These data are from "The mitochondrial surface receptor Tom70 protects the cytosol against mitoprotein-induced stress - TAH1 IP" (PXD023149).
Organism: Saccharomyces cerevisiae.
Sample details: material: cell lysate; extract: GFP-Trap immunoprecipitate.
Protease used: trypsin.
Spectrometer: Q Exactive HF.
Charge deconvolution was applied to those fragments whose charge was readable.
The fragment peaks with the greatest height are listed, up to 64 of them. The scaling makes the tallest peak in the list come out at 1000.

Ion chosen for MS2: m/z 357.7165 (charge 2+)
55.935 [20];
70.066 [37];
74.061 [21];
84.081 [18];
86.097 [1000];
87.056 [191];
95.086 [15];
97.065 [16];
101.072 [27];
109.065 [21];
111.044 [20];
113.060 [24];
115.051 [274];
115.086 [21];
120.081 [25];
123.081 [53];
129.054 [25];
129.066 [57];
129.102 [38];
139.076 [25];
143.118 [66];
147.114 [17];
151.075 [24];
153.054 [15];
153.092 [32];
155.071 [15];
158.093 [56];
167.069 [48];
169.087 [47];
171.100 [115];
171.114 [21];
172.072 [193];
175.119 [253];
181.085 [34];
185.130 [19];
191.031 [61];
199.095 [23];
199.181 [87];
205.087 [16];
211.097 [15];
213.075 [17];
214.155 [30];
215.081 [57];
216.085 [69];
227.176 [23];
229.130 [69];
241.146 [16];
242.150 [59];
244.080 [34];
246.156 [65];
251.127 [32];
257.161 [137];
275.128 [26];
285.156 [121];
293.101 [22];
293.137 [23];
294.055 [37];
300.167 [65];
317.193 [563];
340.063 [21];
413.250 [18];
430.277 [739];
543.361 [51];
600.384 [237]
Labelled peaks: 86.097 = L/I immonium, 87.056 = a_1, 143.118 = int(AV-CO), 158.093 = a_2, 171.114 = int(AV), 175.119 = y_1, 185.130 = int(IA), 229.130 = y_2-NH3, 246.156 = y_2, 257.161 = a_3, 285.156 = b_3, 300.167 = y_3-NH3, 317.193 = y_3, 413.250 = y_4-NH3, 430.277 = y_4, 600.384 = y_6
Matches: {"NAVIAAR": "good, 95%"}
Modifications: none; Molecular formula: C30H55N11O9; Monoisotopic mass: 713.4184 Da; Mass error: +0.0 ppm; Protein: Something about silencing protein 10 (SAS10, Q12136); Position in protein: 515-521; Protein's organism: Saccharomyces cerevisiae; Observed mass: 713.418 Da